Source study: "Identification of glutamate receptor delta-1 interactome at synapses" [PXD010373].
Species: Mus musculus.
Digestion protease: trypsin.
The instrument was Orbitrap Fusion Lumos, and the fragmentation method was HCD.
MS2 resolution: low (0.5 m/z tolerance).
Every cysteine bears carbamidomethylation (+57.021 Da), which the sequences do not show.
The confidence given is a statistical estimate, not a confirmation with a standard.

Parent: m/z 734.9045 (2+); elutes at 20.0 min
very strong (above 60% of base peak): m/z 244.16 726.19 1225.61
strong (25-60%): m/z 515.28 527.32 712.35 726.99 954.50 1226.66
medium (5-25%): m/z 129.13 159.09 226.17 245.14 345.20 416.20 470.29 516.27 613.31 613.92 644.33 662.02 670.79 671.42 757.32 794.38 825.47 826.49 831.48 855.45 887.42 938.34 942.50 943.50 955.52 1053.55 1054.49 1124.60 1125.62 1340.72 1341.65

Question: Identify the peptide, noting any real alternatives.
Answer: KDTAVELGKGPEPK [near certain]

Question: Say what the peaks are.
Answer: 129.13 = y1-H2O | 226.17 = y2-H2O or b2-H2O | 244.16 = y2 | 345.20 = b3 | 416.20 = b4 | 470.29 = y4 | 515.28 = b5 | 516.27 = b5 isotope | 527.32 = y5 or y10²⁺ | 613.31 = y12²⁺ or b12²⁺ | 644.33 = b6 | 662.02 = b13²⁺ or y13-H2O²⁺ | 670.79 = y13²⁺ | 712.35 = y7 | 726.19 = p-H2O²⁺ | 757.32 = b7 | 825.47 = y8 | 826.49 = y8 isotope | 942.50 = b9 | 943.50 = b9 isotope | 954.50 = y9 | 955.52 = y9 isotope | 1053.55 = y10 | 1054.49 = y10 isotope | 1124.60 = y11 | 1125.62 = y11 isotope | 1225.61 = y12 | 1226.66 = y12 isotope | 1340.72 = y13 | 1341.65 = y13 isotope

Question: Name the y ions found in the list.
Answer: y2, y4, y7, y8, y9, y10, y11, y12 and y13.

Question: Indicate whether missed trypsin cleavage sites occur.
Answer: missed=2; after K1 and K9.

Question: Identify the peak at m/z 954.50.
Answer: Ion y9 is the peak at m/z 954.50: the last 9 residues (ELGKGPEPK), charge 1+.

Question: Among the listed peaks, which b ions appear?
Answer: b3, b4, b5, b6, b7 and b9.